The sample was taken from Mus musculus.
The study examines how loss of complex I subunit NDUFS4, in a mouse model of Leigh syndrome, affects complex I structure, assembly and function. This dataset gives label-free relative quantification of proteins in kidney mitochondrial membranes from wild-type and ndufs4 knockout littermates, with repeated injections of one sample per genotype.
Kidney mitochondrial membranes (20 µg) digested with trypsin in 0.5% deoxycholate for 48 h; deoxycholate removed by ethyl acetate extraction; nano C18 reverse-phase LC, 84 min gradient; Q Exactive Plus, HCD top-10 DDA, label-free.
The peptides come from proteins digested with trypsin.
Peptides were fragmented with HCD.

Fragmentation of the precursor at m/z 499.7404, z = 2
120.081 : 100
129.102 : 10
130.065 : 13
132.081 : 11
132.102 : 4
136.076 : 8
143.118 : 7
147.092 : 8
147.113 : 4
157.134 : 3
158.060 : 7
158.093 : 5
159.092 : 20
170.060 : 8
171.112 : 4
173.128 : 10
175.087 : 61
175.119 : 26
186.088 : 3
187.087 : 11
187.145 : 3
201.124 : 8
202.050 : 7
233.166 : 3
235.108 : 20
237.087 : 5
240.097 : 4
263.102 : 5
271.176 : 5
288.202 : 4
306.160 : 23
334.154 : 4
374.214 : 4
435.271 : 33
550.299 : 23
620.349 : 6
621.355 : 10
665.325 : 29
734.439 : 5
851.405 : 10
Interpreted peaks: 120.081 imm. F, 158.093 y1-NH3, 159.092 imm. W, 175.119 y1, 235.108 internal-N[Deamidated]F-CO, 263.102 internal-N[Deamidated]F, 271.176 y2-NH3, 288.202 y2, 306.160 a2, 334.154 b2, 435.271 y3, 550.299 y4, 665.325 y5, 851.405 y6
Potential peptides:
1) FWDN[Deamidated]FLR, 99%
Modified residues: deamidation on N4; Chemical formula: C49H63N11O12; Bond coverage: 6 of 6; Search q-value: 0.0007; Source protein: NADH dehydrogenase [ubiquinone] 1 beta subcomplex subunit 6 (Ndufb6, Q3UIU2); Position in protein: 46-52; Species: Mus musculus; Order not shown by the fragments: none